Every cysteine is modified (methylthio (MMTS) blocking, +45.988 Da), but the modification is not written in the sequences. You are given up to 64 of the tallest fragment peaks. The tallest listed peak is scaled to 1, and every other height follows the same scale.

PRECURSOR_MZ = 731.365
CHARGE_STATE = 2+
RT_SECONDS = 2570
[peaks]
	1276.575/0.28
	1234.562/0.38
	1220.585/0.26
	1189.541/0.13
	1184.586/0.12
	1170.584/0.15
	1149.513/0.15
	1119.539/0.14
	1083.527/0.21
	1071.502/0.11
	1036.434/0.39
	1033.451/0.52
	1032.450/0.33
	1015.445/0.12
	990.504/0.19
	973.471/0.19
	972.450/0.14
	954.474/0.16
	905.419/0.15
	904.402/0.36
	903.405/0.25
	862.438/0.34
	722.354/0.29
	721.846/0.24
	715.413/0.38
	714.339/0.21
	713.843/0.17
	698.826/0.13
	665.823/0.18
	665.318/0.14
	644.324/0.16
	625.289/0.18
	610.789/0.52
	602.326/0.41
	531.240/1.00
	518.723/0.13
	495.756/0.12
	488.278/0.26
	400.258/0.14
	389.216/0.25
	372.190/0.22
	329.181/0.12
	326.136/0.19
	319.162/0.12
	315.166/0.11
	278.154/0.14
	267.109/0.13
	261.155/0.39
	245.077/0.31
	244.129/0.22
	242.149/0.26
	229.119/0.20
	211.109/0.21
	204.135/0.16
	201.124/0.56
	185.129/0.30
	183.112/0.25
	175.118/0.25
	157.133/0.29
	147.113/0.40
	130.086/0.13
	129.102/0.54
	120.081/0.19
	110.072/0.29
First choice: LQHENTFSNIMK, firm, 99%
Mods: none
Molecular formula: C63H100N18O20S
Cleavages seen: 6 of 11
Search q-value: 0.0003
Organism: Rattus norvegicus
Measured neutral mass: 1460.715 Da
Residues whose order the peaks leave open: L1-Q2, N5-N9
Fragment assignments: 110.072 H immonium, 120.081 F immonium, 129.102 y1-H2O, 130.086 y1-NH3, 147.113 y1, 242.149 b2, 278.154 y2, 315.166 internal SNI, 610.789 y10²⁺, 665.823 y11-H2O²⁺, 722.354 prec-H2O²⁺, 954.474 y8, 1071.502 b9, 1083.527 y9, 1184.586 b10, 1220.585 y10
Further peaks fit a co-eluting peptide: LASGVEGSDIPDDGK, 2+, precursor 730.35. Ions: 185.129 b2, 204.135 y2, 319.162 y3, 329.181 b4, 531.240 y5, 644.324 y6, 903.405 y9, 1032.450 y10

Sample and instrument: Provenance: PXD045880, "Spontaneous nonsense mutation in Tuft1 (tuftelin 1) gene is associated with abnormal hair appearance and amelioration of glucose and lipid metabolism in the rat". Organism: Rattus norvegicus. Protease used: trypsin. Instrument and fragmentation method: Orbitrap Exploris 480, HCD.